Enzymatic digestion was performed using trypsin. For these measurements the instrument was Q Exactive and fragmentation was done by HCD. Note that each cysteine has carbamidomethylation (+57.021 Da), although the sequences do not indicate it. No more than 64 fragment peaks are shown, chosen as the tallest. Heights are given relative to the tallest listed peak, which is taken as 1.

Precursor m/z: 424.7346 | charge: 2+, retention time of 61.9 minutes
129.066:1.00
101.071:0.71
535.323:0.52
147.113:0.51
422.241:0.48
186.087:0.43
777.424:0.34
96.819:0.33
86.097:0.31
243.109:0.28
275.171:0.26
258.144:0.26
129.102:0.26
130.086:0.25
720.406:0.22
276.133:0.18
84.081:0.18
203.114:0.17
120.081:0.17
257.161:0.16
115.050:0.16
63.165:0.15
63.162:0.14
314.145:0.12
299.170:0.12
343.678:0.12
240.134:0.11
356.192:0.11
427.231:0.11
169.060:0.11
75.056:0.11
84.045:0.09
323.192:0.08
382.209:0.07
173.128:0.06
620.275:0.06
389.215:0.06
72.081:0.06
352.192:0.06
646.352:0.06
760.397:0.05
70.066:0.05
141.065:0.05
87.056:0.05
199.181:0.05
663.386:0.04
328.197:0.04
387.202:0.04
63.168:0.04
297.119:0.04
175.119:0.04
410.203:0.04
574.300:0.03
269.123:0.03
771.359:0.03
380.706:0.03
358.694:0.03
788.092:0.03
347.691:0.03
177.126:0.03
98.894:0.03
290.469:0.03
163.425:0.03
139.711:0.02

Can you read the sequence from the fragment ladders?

For precursor m/z 424.7346 and charge 2+: neutral mass 847.455 Da.

y ions read from the C-terminal end; the starting point is water plus a proton (19.018):
y1 147.113: +128.095 = K
y2 275.171: +128.058 = Q
y3 422.241: +147.070 = F
y4 535.323: +113.082 = L/I
y5 663.386: +128.063 = Q
y6 720.406: +57.020 = G
y7 777.424: +57.018 = G
MH+ minus the last y ion: 71.04 = A

From a start of one proton (1.007), the b ions read from the N-terminal end:
b 129.066: +128.059 = a gap that could be Q, or A + G
b 186.087: +57.021 = G
b 314.145: +128.058 = Q
b 427.231: +113.086 = L/I
b 574.300: +147.069 = F
Gap between the last b ion and the whole peptide (MH+, less water): 256.15 = a gap that could be K + Q

AGGQLFQK is the matched peptide, and its calculated mass is 847.455 Da. Caveat: nothing in these steps tells L from I.

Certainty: high, 99%
What each peak is:
129.07 b2
101.07 a2
535.32 y4
147.11 y1
422.24 y3
186.09 b3
777.42 y7
86.10 L/I immonium
243.11 int GGQ
275.17 y2
258.14 y2-NH3
129.10 y1-H2O
130.09 y1-NH3
720.41 y6
276.13 int FQ
84.08 K-NH3 immonium
120.08 F immonium
257.16 y2-H2O
115.05 int GG
314.15 b4
299.17 int GQL
356.19 int GGQL
427.23 b5
84.05 Q-NH3 immonium
389.22 y7++
352.19 y6-NH3++
646.35 y5-NH3
760.40 y7-NH3
87.06 int GG-CO
663.39 y5
297.12 b4-NH3
410.20 b5-NH3
574.30 b6
380.71 y7-NH3++